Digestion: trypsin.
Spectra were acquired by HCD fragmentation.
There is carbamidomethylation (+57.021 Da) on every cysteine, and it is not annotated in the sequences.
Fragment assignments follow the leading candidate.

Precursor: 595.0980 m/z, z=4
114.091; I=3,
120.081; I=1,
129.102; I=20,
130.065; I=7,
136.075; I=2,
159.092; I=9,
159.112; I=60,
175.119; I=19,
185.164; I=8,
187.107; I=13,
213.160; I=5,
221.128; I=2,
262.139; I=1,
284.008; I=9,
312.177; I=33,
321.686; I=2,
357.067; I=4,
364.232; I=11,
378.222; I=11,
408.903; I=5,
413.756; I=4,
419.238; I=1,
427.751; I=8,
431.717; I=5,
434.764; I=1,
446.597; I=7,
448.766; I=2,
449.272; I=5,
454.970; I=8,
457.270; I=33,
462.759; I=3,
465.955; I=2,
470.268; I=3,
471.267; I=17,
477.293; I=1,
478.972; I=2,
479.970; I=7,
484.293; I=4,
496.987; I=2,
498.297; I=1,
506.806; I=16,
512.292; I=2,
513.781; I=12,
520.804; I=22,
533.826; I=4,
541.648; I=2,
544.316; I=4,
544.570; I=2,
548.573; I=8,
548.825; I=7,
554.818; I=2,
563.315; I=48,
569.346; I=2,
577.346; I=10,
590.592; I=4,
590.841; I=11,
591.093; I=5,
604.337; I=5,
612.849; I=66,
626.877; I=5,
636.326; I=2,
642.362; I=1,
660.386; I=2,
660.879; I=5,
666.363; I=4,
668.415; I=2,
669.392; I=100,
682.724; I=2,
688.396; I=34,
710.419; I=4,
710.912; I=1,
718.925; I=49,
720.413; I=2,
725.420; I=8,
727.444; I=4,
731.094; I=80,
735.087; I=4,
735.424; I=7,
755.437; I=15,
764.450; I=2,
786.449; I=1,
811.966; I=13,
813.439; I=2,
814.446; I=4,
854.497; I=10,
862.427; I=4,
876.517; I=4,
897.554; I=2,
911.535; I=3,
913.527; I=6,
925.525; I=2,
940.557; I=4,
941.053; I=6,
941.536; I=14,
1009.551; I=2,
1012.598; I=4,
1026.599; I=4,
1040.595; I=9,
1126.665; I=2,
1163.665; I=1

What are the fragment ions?
mz,ion
175.119,y_1 +R
312.177,y_2 +H
666.363,y_5 +PKE
813.439,y_6 +F
513.781,y_8++ +GR
563.315,y_9++ +V
612.849,y_10++ +V
408.903,y_10+++
669.392,y_11++ +L
446.597,y_11+++
718.925,y_12++ +V
811.966,y_13++ +W
541.648,y_13+++
925.525,y_15++ +NL
688.396,y_17+++ +GR
731.094,y_18+++ +K
548.573,y_18++++
187.107,b_2 +SV
642.362,b_6
321.686,b_6++
941.536,b_8 +LW
471.267,b_8++
1040.595,b_9 +V
520.804,b_9++
577.346,b_10++ +L
626.877,b_11++ +V
735.087,b_19+++
604.337,y_10-NH3++
660.386,y_11-H2O++
660.879,y_11-NH3++
710.419,y_12-NH3++
462.759,b_8-NH3++
512.292,b_9-NH3++
159.112,a_2
1012.598,a_9
590.592,prec-H2O++++
590.841,prec-NH3++++
185.164,internal-VL-CO
213.160,internal-VL
120.081,immonium F
159.092,immonium W
548.825,y_18++++ iso1
591.093,prec-NH3++++ iso1
735.424,b_19+++ iso1

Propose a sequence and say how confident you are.
* SVKGRNLWVLVVGRFPKEHR	near certain